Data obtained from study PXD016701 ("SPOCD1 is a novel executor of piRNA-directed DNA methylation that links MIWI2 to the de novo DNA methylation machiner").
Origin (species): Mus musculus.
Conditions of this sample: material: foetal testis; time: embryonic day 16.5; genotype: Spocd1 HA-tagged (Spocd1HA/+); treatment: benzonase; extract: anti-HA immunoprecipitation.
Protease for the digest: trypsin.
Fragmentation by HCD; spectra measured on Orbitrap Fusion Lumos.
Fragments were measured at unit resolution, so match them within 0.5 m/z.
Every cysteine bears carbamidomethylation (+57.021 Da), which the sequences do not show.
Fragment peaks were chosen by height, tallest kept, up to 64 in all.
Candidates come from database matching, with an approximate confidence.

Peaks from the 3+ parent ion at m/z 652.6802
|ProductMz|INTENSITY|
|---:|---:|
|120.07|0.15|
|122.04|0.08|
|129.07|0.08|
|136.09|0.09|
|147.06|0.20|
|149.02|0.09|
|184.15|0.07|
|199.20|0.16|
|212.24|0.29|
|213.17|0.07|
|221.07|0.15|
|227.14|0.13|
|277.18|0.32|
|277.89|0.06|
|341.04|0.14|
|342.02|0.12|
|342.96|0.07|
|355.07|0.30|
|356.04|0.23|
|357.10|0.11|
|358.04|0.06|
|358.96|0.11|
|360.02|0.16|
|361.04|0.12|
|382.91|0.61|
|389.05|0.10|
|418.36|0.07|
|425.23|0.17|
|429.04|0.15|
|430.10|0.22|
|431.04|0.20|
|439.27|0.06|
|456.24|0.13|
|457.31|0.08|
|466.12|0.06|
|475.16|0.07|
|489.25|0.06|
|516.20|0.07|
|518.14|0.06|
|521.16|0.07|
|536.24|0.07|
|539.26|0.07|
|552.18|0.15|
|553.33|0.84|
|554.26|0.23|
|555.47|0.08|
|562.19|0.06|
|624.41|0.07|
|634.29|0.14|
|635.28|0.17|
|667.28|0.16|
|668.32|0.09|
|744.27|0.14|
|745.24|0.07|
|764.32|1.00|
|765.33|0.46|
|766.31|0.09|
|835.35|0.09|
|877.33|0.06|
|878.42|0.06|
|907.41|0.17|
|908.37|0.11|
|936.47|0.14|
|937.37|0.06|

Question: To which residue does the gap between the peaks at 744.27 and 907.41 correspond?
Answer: That is a gap of 163.14, so it matches tyrosine (Y) (residue mass 163.06).

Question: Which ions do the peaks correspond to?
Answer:
136.09,immonium Y
199.20,a2
227.14,b2
277.18,y5++
358.96,y3
382.91,y7++
418.36,y8++
439.27,y4-NH3
456.24,y4
516.20,b4
536.24,y5-NH3
552.18,b9-H2O++
553.33,y5
554.26,y5 M+1
667.28,y6
744.27,b6
745.24,b6 M+1
764.32,y7
765.33,y7 M+1
835.35,y8
907.41,b7
908.37,b7 M+1
936.47,y9
937.37,y9 M+1

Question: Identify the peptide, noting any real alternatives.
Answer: LLECLDYLTAPNPPAIR, probability 0.99

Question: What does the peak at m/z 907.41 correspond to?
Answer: The ion b7 accounts for m/z 907.41: the first 7 residues (LLECLDY), charge 1+.